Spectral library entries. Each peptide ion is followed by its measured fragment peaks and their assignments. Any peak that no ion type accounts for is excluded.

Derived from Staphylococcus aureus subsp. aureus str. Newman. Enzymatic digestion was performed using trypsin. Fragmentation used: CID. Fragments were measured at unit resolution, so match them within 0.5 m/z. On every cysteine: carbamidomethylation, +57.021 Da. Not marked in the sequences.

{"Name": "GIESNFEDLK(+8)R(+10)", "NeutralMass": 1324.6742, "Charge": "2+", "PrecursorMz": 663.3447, "mz_array": [434.3, 501.3, 505.0, 513.7, 531.4, 549.4, 550.5, 569.4, 578.4, 630.4, 634.9, 654.2, 678.4, 777.4, 825.5, 826.5, 875.5, 922.6, 939.6, 940.6, 1005.6, 1009.6, 1010.4, 1026.6, 1027.7, 1155.7, 1156.6], "intensity_array": [20, 5, 9, 48, 4, 26, 6, 56, 100, 6, 9, 40, 33, 4, 38, 7, 3, 6, 27, 6, 4, 12, 5, 43, 11, 32, 5], "annotation": ["y3", "b5", "y8-H2O 2+", "y8 2+", "y4-H2O", "y4", "y4 iso1", "y9-H2O 2+", "y9 2+", "b6-H2O", "y10 2+", "precursor-H2O 2+", "y5", "b7", "y6", "y6 iso1", "b8-NH3", "y7-NH3", "y7", "y7 iso1", "b9", "y8-NH3", "y8-NH3 iso1", "y8", "y8 iso1", "y9", "y9 iso1"]}
Posterior probability: 0.99

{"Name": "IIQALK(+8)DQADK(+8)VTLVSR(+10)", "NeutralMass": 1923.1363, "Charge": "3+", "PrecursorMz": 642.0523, "mz_array": [371.2, 426.3, 484.4, 566.8, 585.4, 586.3, 604.5, 625.6, 670.6, 684.5, 685.5, 693.5, 750.1, 785.4, 790.7, 791.7, 820.6, 849.7, 935.6, 989.7, 1006.7, 1104.8, 1105.7], "intensity_array": [6, 6, 9, 33, 39, 7, 29, 17, 10, 32, 6, 26, 23, 46, 14, 4, 6, 100, 2, 2, 2, 10, 3], "annotation": ["y3", "b4", "y4", "y15 3+", "y5", "y5 iso1", "y16 3+", "y11 2+", "b12 2+", "y6", "y6 iso1", "y12 2+", "y13 2+", "y14 2+", "b7", "b7 iso1", "y7", "y15 2+", "y8", "b9", "y9", "b10", "b10 iso1"]}
Posterior probability: 0.99

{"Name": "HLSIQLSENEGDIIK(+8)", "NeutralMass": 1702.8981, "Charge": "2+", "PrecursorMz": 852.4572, "mz_array": [251.2, 381.4, 433.3, 553.5, 561.4, 579.5, 674.4, 682.6, 692.5, 779.6, 843.5, 925.6, 1012.6, 1013.4, 1022.8, 1125.7, 1151.7, 1208.8, 1235.7, 1236.8, 1253.8, 1254.8, 1305.9, 1323.7, 1324.8, 1366.8, 1368.0, 1418.9, 1436.0, 1453.9, 1454.9, 1549.0, 1550.0, 1567.0], "intensity_array": [9, 5, 6, 10, 4, 12, 7, 4, 26, 5, 47, 11, 36, 8, 5, 31, 10, 4, 4, 13, 26, 4, 4, 25, 10, 17, 5, 5, 26, 100, 19, 5, 10, 8], "annotation": ["b2", "y3", "b4-H2O", "y5", "b5-H2O", "b5", "b6-H2O", "y6", "b6", "b7", "precursor-H2O 2+", "y8", "y9", "y9 iso1", "b9", "y10", "b10", "b11", "y11-H2O", "y11-NH3", "y11", "y11 iso1", "b12-H2O", "b12", "b12 iso1", "y12", "y12 iso1", "b13-H2O", "y13-H2O", "y13", "y13 iso1", "y14-H2O", "b14", "y14"]}
Posterior probability: 0.99

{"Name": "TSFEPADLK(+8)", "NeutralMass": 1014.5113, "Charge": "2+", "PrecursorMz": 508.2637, "mz_array": [161.1, 189.0, 268.2, 318.1, 414.2, 447.3, 457.7, 465.2, 499.1, 551.4, 680.4, 730.4, 748.3, 827.5, 861.5, 914.6], "intensity_array": [5, 12, 11, 11, 25, 4, 4, 17, 100, 45, 30, 3, 14, 83, 2, 4], "annotation": ["a2", "b2", "y2", "b3-H2O", "y7 2+", "b4-H2O", "y8 2+", "b4", "precursor-H2O 2+", "y5", "y6", "b7-H2O", "b7", "y7", "b8", "y8"]}
Posterior probability: 0.99

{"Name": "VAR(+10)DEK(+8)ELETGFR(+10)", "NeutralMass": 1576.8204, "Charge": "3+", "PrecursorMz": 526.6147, "mz_array": [359.3, 389.3, 414.8, 423.8, 452.3, 453.3, 471.5, 480.4, 490.3, 491.3, 499.6, 545.1, 563.7, 581.4, 582.4, 595.5, 601.4, 619.4, 620.5, 697.6, 717.5, 718.5, 732.4, 733.4, 740.3, 846.6, 861.6, 862.6], "intensity_array": [21, 36, 68, 80, 77, 12, 12, 58, 100, 15, 13, 14, 41, 36, 6, 13, 23, 88, 17, 7, 44, 10, 70, 22, 12, 13, 23, 6], "annotation": ["b6 2+", "y3", "y10 3+ or b7-H2O 2+", "b7 2+", "b4", "b4 iso1", "b8-H2O 2+", "b8 2+", "y4", "y4 iso1", "y8 2+", "b9 2+", "y9 2+", "b5", "b5 iso1", "b10 2+", "y5-H2O", "y5", "y5 iso1", "b12 2+", "b6", "b6 iso1", "y6", "y6 iso1", "y12 2+", "b7", "y7", "y7 iso1"]}
Posterior probability: 0.99